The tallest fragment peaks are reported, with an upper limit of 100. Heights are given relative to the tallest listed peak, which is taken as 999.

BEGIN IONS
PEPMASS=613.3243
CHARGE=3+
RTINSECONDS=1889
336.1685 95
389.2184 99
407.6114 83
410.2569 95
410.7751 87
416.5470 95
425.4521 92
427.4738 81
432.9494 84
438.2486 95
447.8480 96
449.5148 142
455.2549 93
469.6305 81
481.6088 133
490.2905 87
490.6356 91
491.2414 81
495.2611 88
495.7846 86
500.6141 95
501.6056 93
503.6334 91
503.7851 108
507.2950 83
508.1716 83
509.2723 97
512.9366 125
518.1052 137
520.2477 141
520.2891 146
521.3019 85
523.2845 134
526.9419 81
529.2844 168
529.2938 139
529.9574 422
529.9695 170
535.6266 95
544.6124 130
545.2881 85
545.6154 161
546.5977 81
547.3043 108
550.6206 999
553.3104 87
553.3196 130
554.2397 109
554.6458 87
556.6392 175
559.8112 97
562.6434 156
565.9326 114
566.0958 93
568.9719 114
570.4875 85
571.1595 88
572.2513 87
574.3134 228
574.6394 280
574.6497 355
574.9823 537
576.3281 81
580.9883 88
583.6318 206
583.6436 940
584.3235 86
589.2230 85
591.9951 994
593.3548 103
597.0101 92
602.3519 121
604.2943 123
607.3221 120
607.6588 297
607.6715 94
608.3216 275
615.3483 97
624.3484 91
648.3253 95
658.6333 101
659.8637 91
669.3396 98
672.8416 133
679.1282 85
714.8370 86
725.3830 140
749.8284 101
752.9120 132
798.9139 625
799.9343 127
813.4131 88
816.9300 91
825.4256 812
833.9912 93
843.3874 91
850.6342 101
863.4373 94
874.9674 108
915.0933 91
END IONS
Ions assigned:
| m/z | ion |
|---|---|
| 520.2477 | y(5) |
| 725.3830 | y(13)++ |
| 798.9139 | y(14)++ +F |
| 389.2184 | b(3) +(+42.01)-AKF |
| 495.7846 | b(8)++ |
| 624.3484 | b(10)++ +EK |
| 659.8637 | b(11)++ +A |
| 825.4256 | b(14)++ +PSM(+15.99) |
| 874.9674 | b(15)++ +V |
| 615.3483 | b(10)-H2O++ |
| 816.9300 | b(14)-NH3++ |
| 591.9951 | precursor-CH4SO+++ |
| 607.3221 | precursor-H2O+++ |
| 607.6588 | precursor-NH3+++ |
Matches:
1. (+42.01)-AKFIRNFAEKAPSM(+15.99)VA 90%
Mods: acetylation on the N-terminus and oxidation on M14
Theoretical neutral mass: 1836.9556 Da
Error: -2.5 ppm
Cleavages seen: 7 of 15
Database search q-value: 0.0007
Protein match: ATP synthase F(0) complex subunit g, mitochondrial (Atp5mg, Q9CPQ8)
Species: Mus musculus
Measured neutral mass: 1836.951 Da
Order not fixed by the main ion series: A1-K2, I4-A8, E9-K10, P12-M14

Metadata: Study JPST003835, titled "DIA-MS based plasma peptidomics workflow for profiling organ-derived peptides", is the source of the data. Sample from Mus musculus. Experimental condition: material: kidney; extract: endogenous peptide extract. Data were acquired on peptides that had not been treated with a protease. Spectra were acquired on timsTOF HT.